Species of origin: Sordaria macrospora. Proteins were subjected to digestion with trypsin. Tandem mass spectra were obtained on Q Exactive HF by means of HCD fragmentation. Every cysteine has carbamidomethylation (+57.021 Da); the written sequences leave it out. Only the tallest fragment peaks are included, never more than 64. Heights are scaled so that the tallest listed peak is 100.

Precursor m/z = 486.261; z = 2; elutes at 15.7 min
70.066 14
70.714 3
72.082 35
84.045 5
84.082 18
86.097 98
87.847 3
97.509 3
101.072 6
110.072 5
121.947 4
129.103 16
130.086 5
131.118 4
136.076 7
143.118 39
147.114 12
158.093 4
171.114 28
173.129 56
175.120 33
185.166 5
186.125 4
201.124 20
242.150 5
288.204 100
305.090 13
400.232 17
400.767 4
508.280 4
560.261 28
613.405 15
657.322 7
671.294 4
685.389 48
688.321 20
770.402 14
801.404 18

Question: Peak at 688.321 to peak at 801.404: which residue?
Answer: The separation is 113.083, consistent with leucine or isoleucine (L/I) at residue mass 113.084.

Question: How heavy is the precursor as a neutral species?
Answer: Evaluating 2 × (m/z − 1.00728) gives 970.507 Da.

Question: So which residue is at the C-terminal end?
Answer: The residue is arginine (R).

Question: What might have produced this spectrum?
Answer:
- AVIQCPQR (confidence 0.99)

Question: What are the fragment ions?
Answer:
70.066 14 imm(P)
70.714 3 n/a
72.082 35 imm(V)
84.045 5 imm(Q-NH3)
84.082 18 n/a
86.097 98 imm(L/I)
87.847 3 n/a
97.509 3 n/a
101.072 6 imm(Q)
110.072 5 n/a
121.947 4 n/a
129.103 16 n/a
130.086 5 n/a
131.118 4 n/a
136.076 7 n/a
143.118 39 a2
147.114 12 n/a
158.093 4 y1-NH3
171.114 28 b2
173.129 56 n/a
175.120 33 y1
185.166 5 n/a
186.125 4 n/a
201.124 20 n/a
242.150 5 int. IQ
288.204 100 n/a
305.090 13 n/a
400.232 17 y3
400.767 4 n/a
508.280 4 n/a
560.261 28 y4
613.405 15 n/a
657.322 7 n/a
671.294 4 y5-NH3
685.389 48 n/a
688.321 20 y5
770.402 14 n/a
801.404 18 y6

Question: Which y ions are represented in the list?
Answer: y1, y3, y4, y5 and y6.

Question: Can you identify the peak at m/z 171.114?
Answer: The peak at m/z 171.114 is the ion b2, which here means the first 2 residues (AV), charge 1+.

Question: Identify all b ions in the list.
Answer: b2.

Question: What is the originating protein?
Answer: D-lactate dehydrogenase (cytochrome) (SMACR_02202, A0A8S8ZRL6), residues 291 to 298.